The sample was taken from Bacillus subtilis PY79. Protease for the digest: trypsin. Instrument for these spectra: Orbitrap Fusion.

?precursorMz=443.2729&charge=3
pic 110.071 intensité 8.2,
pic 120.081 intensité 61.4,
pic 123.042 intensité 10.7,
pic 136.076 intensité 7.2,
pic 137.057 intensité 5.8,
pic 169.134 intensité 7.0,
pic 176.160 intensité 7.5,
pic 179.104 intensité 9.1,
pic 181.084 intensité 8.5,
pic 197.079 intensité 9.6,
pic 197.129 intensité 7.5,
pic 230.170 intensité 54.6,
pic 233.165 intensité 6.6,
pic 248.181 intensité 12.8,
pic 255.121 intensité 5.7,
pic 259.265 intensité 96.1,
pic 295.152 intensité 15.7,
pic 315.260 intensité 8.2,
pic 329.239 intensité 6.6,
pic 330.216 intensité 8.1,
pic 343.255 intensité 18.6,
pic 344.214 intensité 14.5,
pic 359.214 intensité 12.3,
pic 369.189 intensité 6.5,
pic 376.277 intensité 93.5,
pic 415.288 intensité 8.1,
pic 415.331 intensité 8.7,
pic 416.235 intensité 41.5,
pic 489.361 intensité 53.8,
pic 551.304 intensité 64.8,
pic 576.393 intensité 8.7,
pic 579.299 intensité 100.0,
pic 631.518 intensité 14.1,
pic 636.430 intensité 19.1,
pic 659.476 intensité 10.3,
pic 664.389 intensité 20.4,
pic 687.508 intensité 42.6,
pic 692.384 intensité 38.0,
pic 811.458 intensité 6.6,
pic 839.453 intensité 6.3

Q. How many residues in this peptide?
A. It contains 7 residues.

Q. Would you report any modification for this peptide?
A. Yes. Reportable: a TMT 6/10/11-plex tag on the N-terminus and a TMT 6/10/11-plex tag on K7.

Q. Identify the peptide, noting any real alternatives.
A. [+229.1629]-EGYLFIK[+229.1629]
Assignment confidence: near certain

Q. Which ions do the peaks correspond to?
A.
m/z 120.081: imm F
m/z 136.076: imm Y
m/z 230.170: tag ion
m/z 359.214: b1
m/z 376.277: y1
m/z 416.235: b2
m/z 489.361: y2
m/z 551.304: a3
m/z 579.299: b3
m/z 636.430: y3
m/z 664.389: a4
m/z 692.384: b4
m/z 811.458: a5
m/z 839.453: b5

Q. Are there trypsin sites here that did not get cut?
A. Count: 0.

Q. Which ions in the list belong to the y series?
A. y1, y2 and y3.

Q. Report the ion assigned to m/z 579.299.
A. The peak at m/z 579.299 is the ion b3, which here means the first 3 residues (EGY), charge 1+.

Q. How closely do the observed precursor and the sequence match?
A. The computed m/z is 443.2724; the error is therefore +1.2 ppm.